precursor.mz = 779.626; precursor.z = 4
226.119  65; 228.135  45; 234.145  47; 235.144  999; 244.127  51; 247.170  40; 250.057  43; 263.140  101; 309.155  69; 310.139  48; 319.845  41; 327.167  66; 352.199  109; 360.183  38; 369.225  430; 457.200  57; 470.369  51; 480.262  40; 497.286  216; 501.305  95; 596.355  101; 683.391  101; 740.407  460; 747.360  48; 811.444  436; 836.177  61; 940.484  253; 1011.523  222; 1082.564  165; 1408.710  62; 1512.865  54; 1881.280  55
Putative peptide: YVPTEEEM[Oxidation]NRGKQEPTQAAEAGSVQPPR 90%
Elemental formula: C130H207N39O48S
Intensity explained: 84%
Cleavages seen: 11 of 27
Protein match: Putative NHL repeat protein (NITMOv2_1342, A0A0K2G9Z7)
Species: Nitrospira moscoviensis
Order taken from the database: Y1-V2, P3-E14, P15-Q17, P26-R28
Peaks accounted for: internal QP 226.119; internal VQ 228.135; a2 235.144; b2 263.140; internal PTQ-H2O 309.155; internal PTQ 327.167; y3-NH3 352.199; y3 369.225; y4-NH3 480.262; y4 497.286; y5 596.355; y6 683.391; y7 740.407; y8 811.444; y9 940.484; y10 1011.523; y11 1082.564; y14 1408.710

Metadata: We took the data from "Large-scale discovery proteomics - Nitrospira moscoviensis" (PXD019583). The biological material was derived from Nitrospira moscoviensis. Sample details: strain: M-1; genome: NZ_CP011801.1; material: cells; medium: NOB mineral salts medium with nitrite; setting: membrane bioreactor, steady state; extract: membrane protein fraction (DDM solubilised). Digestion enzyme: trypsin. Instrument of acquisition: Q Exactive.